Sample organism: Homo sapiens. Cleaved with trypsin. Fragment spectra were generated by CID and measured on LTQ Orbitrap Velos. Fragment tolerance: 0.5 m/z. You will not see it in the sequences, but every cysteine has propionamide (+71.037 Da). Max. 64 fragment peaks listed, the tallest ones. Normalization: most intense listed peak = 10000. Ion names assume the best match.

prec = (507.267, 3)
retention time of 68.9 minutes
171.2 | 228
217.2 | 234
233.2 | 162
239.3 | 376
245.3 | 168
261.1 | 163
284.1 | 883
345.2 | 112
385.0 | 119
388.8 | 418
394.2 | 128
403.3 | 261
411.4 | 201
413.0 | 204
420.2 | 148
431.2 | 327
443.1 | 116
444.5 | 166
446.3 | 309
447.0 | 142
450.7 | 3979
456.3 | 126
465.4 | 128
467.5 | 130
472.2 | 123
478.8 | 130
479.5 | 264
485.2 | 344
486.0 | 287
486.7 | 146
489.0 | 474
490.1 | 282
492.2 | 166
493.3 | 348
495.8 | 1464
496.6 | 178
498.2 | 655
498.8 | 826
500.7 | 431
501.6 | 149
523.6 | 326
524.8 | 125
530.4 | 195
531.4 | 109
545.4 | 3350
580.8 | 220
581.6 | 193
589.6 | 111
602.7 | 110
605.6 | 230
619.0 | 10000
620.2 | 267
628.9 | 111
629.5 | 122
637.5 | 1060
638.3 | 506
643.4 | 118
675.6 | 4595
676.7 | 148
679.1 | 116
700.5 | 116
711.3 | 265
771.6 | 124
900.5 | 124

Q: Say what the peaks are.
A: y6++ at 388.8; y7++ at 446.3; y8++ at 495.8; y9++ at 545.4; y10++ at 619.0; y11++ at 675.6; y11+++ at 450.7; b2 at 171.2; b3 at 284.1; b4 at 431.2; a4 at 403.3

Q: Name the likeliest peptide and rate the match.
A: GLIFVVDSNDRER
ID confidence: 99%
Alternatives: none

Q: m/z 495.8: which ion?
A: Identity of m/z 495.8: y8++ - the last 8 residues (VDSNDRER), charge 2+.

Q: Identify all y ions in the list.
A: y6, y7, y8, y9, y10 and y11.